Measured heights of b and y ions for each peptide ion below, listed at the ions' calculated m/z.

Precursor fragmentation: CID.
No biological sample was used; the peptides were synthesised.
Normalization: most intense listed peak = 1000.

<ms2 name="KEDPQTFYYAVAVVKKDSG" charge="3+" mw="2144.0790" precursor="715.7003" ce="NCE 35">
<moz>258.145 278.098 317.182 350.169 366.716 373.172 402.235 406.193 451.769 470.225 487.287 505.235 534.288 568.819 586.767 598.283 622.285 633.357 650.351 671.819 699.331 707.338 723.885 732.425 756.872 774.409 803.462 806.406 838.438 846.399 870.454 886.965 902.531 934.501 944.478 973.568 992.015 1008.999 1009.463 1035.531 1136.631 1172.526 1243.563 1299.694 1342.631 1413.668 1446.763 1512.737 1547.810 1611.805</moz>
<rel_int>14 2 13 4 26 117 39 52 51 15 40 24 81 33 73 37 180 161 72 178 63 70 8 96 26 38 202 42 27 72 28 1000 81 37 224 65 39 351 351 4 31 36 80 15 17 12 3 1 6 4</rel_int>
<ion>"b(2)" "y(3)" "y(6)^2+" "b(6)^2+" "y(7)^2+" "b(3)" "y(8)^2+" "y(4)" "y(9)^2+" "b(4)" "y(10)^2+" "b(8)^2+" "y(5)" "y(11)^2+" "b(9)^2+" "b(5)" "b(10)^2+" "y(6)" "y(12)^2+" "b(11)^2+" "b(6)" "b(12)^2+" "y(13)^2+" "y(7)" "b(13)^2+" "y(14)^2+" "y(8)" "b(14)^2+" "y(15)^2+" "b(7)" "b(15)^2+" "y(16)^2+" "y(9)" "b(16)^2+" "y(17)^2+" "y(10)" "b(17)^2+" "y(18)^2+" "b(8)" "b(18)^2+" "y(11)" "b(9)" "b(10)" "y(12)" "b(11)" "b(12)" "y(13)" "b(13)" "y(14)" "b(14)"</ion>
</ms2>

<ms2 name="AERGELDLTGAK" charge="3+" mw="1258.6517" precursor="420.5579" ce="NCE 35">
<moz>138.089 147.113 179.098 188.613 201.087 207.608 218.150 245.155 275.171 302.669 328.672 357.188 376.219 386.185 414.210 442.727 489.303 493.251 530.293 543.252 557.280 594.815 604.330 656.336 717.414 771.363 846.457 884.447 903.478 985.495</moz>
<rel_int>6 33 4 35 145 6 15 130 419 3 20 34 1000 4 17 9 680 167 238 430 38 122 842 251 86 262 1 27 2 1</rel_int>
<ion>"y(3)^2+" "y(1)" "b(3)^2+" "y(4)^2+" "b(2)" "b(4)^2+" "y(2)" "y(5)^2+" "y(3)" "y(6)^2+" "b(6)^2+" "b(3)" "y(4)" "b(7)^2+" "b(4)" "b(8)^2+" "y(5)" "b(9)^2+" "y(10)^2+" "b(5)" "b(11)^2+" "y(11)^2+" "y(6)" "b(6)" "y(7)" "b(7)" "y(8)" "b(8)" "y(9)" "b(9)"</ion>
</ms2>

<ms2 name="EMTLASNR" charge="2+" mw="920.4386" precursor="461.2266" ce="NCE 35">
<moz>175.119 224.119 261.090 289.162 331.185 362.138 376.194 396.705 447.231 475.222 546.259 560.315 633.291 661.363 747.334 792.403</moz>
<rel_int>129 5 269 147 249 234 988 16 1000 38 84 173 36 241 31 12</rel_int>
<ion>"y(1)" "y(4)^2+" "b(2)" "y(2)" "y(6)^2+" "b(3)" "y(3)" "y(7)^2+" "y(4)" "b(4)" "b(5)" "y(5)" "b(6)" "y(6)" "b(7)" "y(7)"</ion>
</ms2>

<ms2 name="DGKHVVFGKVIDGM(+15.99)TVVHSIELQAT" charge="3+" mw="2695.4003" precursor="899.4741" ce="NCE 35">
<moz>269.143 301.151 319.161 392.211 432.245 438.210 449.735 499.269 534.303 537.278 548.803 561.288 590.846 599.327 636.346 648.359 672.845 674.372 676.870 701.356 750.387 758.869 761.404 783.415 800.911 815.411 840.436 850.445 864.945 957.504 968.509 968.531 997.531 1012.025 1031.038 1067.600 1068.567 1080.572 1096.600 1130.106 1133.089 1180.684 1189.630 1197.647 1198.636 1253.660 1262.683 1289.178 1295.711 1344.683 1352.732 1401.704 1499.767 1516.731 1600.815 1629.815 1699.884 1728.884 1798.952</moz>
<rel_int>1 53 30 5 27 9 6 9 15 39 8 22 32 19 40 108 5 14 12 15 59 29 33 95 32 113 158 178 40 20 68 68 33 68 21 25 292 52 16 52 582 72 1000 29 93 315 4 20 28 2 8 43 5 7 1 3 1 1 1</rel_int>
<ion>"b(5)^2+" "b(3)" "y(3)" "b(7)^2+" "y(4)" "b(4)" "y(8)^2+" "y(9)^2+" "b(10)^2+" "b(5)" "y(10)^2+" "y(5)" "b(11)^2+" "y(11)^2+" "b(6)" "b(12)^2+" "y(12)^2+" "y(6)" "b(13)^2+" "y(13)^2+" "b(14)^2+" "y(14)^2+" "y(7)" "b(7)" "b(15)^2+" "y(15)^2+" "b(8)" "b(16)^2+" "y(16)^2+" "y(18)^2+" "b(18)^2+" "b(9)" "y(9)" "b(19)^2+" "y(19)^2+" "b(10)" "b(20)^2+" "y(20)^2+" "y(10)" "y(21)^2+" "b(21)^2+" "b(11)" "b(22)^2+" "y(11)" "y(22)^2+" "b(23)^2+" "y(23)^2+" "b(24)^2+" "b(12)" "y(12)" "b(13)" "y(13)" "b(14)" "y(14)" "b(15)" "y(15)" "b(16)" "y(16)" "b(17)"</ion>
</ms2>

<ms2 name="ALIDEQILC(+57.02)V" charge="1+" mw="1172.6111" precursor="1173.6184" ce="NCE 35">
<moz>391.201 413.239 504.285 542.282 632.344 670.341 761.386 783.425 876.413 896.509 989.497 1056.539 1102.581</moz>
<rel_int>9 20 6 28 49 310 14 1000 28 759 29 681 3</rel_int>
<ion>"y(3)" "b(4)" "y(4)" "b(5)" "y(5)" "b(6)" "y(6)" "b(7)" "y(7)" "b(8)" "y(8)" "b(9)" "y(9)"</ion>
</ms2>

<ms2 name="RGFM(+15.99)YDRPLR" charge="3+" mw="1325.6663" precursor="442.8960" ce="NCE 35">
<moz>175.119 181.103 193.132 214.130 271.182 288.203 336.152 361.198 385.256 393.666 410.227 471.716 508.234 520.243 541.357 557.279 576.785 585.790 656.384 671.297 786.324 819.447 942.425</moz>
<rel_int>90 4 2 10 105 19 25 19 1000 19 41 14 24 5 13 10 47 26 7 14 18 2 1</rel_int>
<ion>"y(1)" "b(3)^2+" "y(3)^2+" "b(2)" "y(4)^2+" "y(2)" "b(5)^2+" "b(3)" "y(3)" "b(6)^2+" "y(6)^2+" "b(7)^2+" "b(4)" "b(8)^2+" "y(4)" "y(8)^2+" "b(9)^2+" "y(9)^2+" "y(5)" "b(5)" "b(6)" "y(6)" "b(7)"</ion>
</ms2>

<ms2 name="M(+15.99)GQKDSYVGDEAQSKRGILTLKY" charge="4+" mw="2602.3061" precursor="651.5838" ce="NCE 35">
<moz>182.081 205.064 212.134 288.626 310.176 319.200 321.871 332.142 333.123 413.674 423.260 436.266 459.945 461.218 463.208 482.303 491.719 502.959 524.308 541.302 546.350 547.579 549.232 560.309 576.245 589.866 593.332 613.753 618.620 637.392 656.314 663.277 676.697 689.414 694.009 713.301 715.039 727.692 750.476 753.936 756.817 757.737 765.386 800.424 807.497 811.449 819.431 820.865 826.340 839.960 889.494 898.915 925.408 927.426 963.599 971.026 982.430 983.968 1014.542 1040.510 1072.055 1091.034 1091.693 1097.457 1147.576 1178.726 1200.132 1226.499 1228.643 1297.536 1306.784 1425.595 1512.627</moz>
<rel_int>1 4 2 1 18 1 3 4 13 32 11 6 26 12 20 16 22 42 14 30 8 16 24 144 42 34 183 48 16 30 6 73 27 84 16 13 20 19 65 132 36 28 111 18 17 137 24 6 237 1000 217 4 38 18 5 11 14 9 7 10 4 5 5 18 5 1 1 7 2 3 1 1 1</rel_int>
<ion>"y(1)" "b(2)" "y(3)^2+" "b(5)^2+" "y(2)" "y(5)^2+" "y(8)^3+" "b(6)^2+" "b(3)" "b(7)^2+" "y(3)" "y(11)^3+" "y(12)^3+" "b(4)" "b(8)^2+" "y(8)^2+" "b(9)^2+" "y(13)^3+" "y(4)" "y(14)^3+" "y(9)^2+" "b(15)^3+" "b(10)^2+" "y(15)^3+" "b(5)" "y(10)^2+" "y(16)^3+" "b(11)^2+" "b(17)^3+" "y(5)" "b(18)^3+" "b(6)" "y(18)^3+" "y(12)^2+" "b(19)^3+" "b(13)^2+" "y(19)^3+" "b(20)^3+" "y(6)" "y(13)^2+" "b(14)^2+" "y(20)^3+" "b(21)^3+" "y(21)^3+" "y(7)" "y(14)^2+" "y(22)^3+" "b(15)^2+" "b(7)" "y(15)^2+" "y(16)^2+" "b(16)^2+" "b(8)" "b(17)^2+" "y(8)" "y(17)^2+" "b(9)" "b(18)^2+" "y(18)^2+" "b(19)^2+" "y(19)^2+" "b(20)^2+" "y(9)" "b(10)" "b(21)^2+" "y(10)" "y(21)^2+" "b(11)" "y(22)^2+" "b(12)" "y(11)" "b(13)" "b(14)"</ion>
</ms2>

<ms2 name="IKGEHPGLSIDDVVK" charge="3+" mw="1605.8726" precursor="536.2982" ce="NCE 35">
<moz>150.108 173.128 242.186 246.181 283.158 288.155 299.208 331.685 344.697 345.250 360.195 388.213 416.737 428.250 444.755 460.253 460.277 473.266 521.793 565.309 574.309 575.304 590.322 631.822 654.843 662.362 683.354 688.388 719.383 730.891 747.402 775.420 832.468 888.504 919.500 945.525 1032.584 1042.578 1147.611 1179.637 1262.638 1308.679 1361.706 1365.701</moz>
<rel_int>1 4 45 16 7 8 3 6 3 56 53 3 112 7 6 102 102 2 1000 410 41 70 51 57 10 2 832 60 20 87 372 151 11 52 4 42 1 82 1 1 1 1 1 1</rel_int>
<ion>"b(3)^2+" "y(3)^2+" "b(2)" "y(2)" "b(5)^2+" "y(5)^2+" "b(3)" "b(6)^2+" "y(6)^2+" "y(3)" "b(7)^2+" "y(7)^2+" "b(8)^2+" "b(4)" "y(8)^2+" "b(9)^2+" "y(4)" "y(9)^2+" "y(10)^2+" "b(5)" "b(11)^2+" "y(5)" "y(11)^2+" "b(12)^2+" "y(12)^2+" "b(6)" "y(13)^2+" "y(6)" "b(7)" "b(14)^2+" "y(14)^2+" "y(7)" "b(8)" "y(8)" "b(9)" "y(9)" "b(10)" "y(10)" "b(11)" "y(11)" "b(12)" "y(12)" "b(13)" "y(13)"</ion>
</ms2>

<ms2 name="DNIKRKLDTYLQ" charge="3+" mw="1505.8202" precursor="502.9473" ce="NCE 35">
<moz>147.076 230.077 236.132 260.160 314.182 343.161 378.230 423.224 434.772 471.256 518.793 524.271 542.809 624.341 627.357 639.298 639.382 680.883 696.404 752.383 755.452 868.536 880.477 983.563 1036.579 1084.611 1247.674 1277.758</moz>
<rel_int>115 21 1 67 2 10 9 7 14 6 7 17 17 472 6 42 42 1000 3 1 3 4 1 2 1 1 1 1</rel_int>
<ion>"y(1)" "b(2)" "b(4)^2+" "y(2)" "b(5)^2+" "b(3)" "b(6)^2+" "y(3)" "b(7)^2+" "b(4)" "y(8)^2+" "y(4)" "b(9)^2+" "b(10)^2+" "b(5)" "y(5)" "y(10)^2+" "b(11)^2+" "y(11)^2+" "y(6)" "b(6)" "b(7)" "y(7)" "b(8)" "y(8)" "b(9)" "b(10)" "y(10)"</ion>
</ms2>

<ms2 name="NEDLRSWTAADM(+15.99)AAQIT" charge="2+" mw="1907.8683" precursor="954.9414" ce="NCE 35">
<moz>359.120 361.208 432.245 472.204 503.282 537.254 572.773 628.305 630.286 650.318 703.804 715.337 719.343 739.322 765.345 774.841 833.399 836.382 838.870 895.412 901.416 907.419 1002.464 1008.467 1073.501 1144.538 1194.546 1259.565 1281.578 1406.600 1437.679 1477.638 1548.675 1550.763 1665.790 1676.733</moz>
<rel_int>19 33 16 14 14 2 3 112 18 35 24 54 8 66 141 136 25 99 454 1000 260 106 252 99 308 386 28 124 42 82 33 97 213 20 6 24</rel_int>
<ion>"b(3)" "y(3)" "y(4)" "b(4)" "y(5)" "b(9)^2+" "b(10)^2+" "b(5)" "b(11)^2+" "y(6)" "b(12)^2+" "b(6)" "y(13)^2+" "b(13)^2+" "y(7)" "b(14)^2+" "y(15)^2+" "y(8)" "b(15)^2+" "b(16)^2+" "b(7)" "y(9)" "b(8)" "y(10)" "b(9)" "b(10)" "y(11)" "b(11)" "y(12)" "b(12)" "y(13)" "b(13)" "b(14)" "y(14)" "y(15)" "b(15)"</ion>
</ms2>

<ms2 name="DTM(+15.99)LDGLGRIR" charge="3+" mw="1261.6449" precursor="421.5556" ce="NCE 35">
<moz>144.605 175.119 222.656 288.203 307.708 364.117 444.304 450.275 477.201 488.232 501.326 523.792 544.774 574.316 592.228 614.410 649.250 671.431 762.334 786.458 899.542 975.456</moz>
<rel_int>24 24 2 7 8 93 3 831 16 8 12 1000 8 43 11 6 1 5 1 1 1 1</rel_int>
<ion>"y(2)^2+" "y(1)" "y(3)^2+" "y(2)" "y(5)^2+" "b(3)" "y(3)" "y(8)^2+" "b(4)" "b(9)^2+" "y(4)" "y(9)^2+" "b(10)^2+" "y(10)^2+" "b(5)" "y(5)" "b(6)" "y(6)" "b(7)" "y(7)" "y(8)" "b(9)"</ion>
</ms2>

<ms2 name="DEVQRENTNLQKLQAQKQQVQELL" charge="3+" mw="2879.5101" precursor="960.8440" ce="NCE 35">
<moz>344.145 374.229 379.177 436.199 472.204 502.287 543.744 557.317 592.835 600.286 601.356 628.305 664.315 713.407 728.363 729.414 757.348 777.454 784.905 841.483 848.934 857.473 871.390 884.453 948.482 972.438 985.568 1005.571 1012.530 1062.592 1076.559 1086.481 1113.626 1127.114 1140.588 1184.663 1190.122 1199.565 1205.164 1254.152 1269.193 1312.722 1318.673 1318.728 1327.624 1425.806 1455.719 1553.901 1568.803 1681.960 1696.861 1895.957</moz>
<rel_int>21 5 2 3 6 62 16 6 6 115 26 53 46 24 87 56 92 130 495 133 558 74 155 145 230 86 119 24 364 23 200 149 54 38 448 133 1000 258 32 314 15 78 120 120 313 69 55 30 19 9 6 2</rel_int>
<ion>"b(3)" "y(3)" "b(6)^2+" "b(7)^2+" "b(4)" "y(4)" "b(9)^2+" "y(9)^2+" "y(10)^2+" "b(10)^2+" "y(5)" "b(5)" "b(11)^2+" "y(12)^2+" "b(12)^2+" "y(6)" "b(6)" "y(13)^2+" "b(13)^2+" "y(14)^2+" "b(14)^2+" "y(7)" "b(7)" "b(15)^2+" "b(16)^2+" "b(8)" "y(8)" "y(17)^2+" "b(17)^2+" "y(18)^2+" "b(18)^2+" "b(9)" "y(9)" "y(19)^2+" "b(19)^2+" "y(10)" "b(20)^2+" "b(10)" "y(20)^2+" "b(21)^2+" "y(21)^2+" "y(11)" "b(22)^2+" "y(22)^2+" "b(11)" "y(12)" "b(12)" "y(13)" "b(13)" "y(14)" "b(14)" "b(16)"</ion>
</ms2>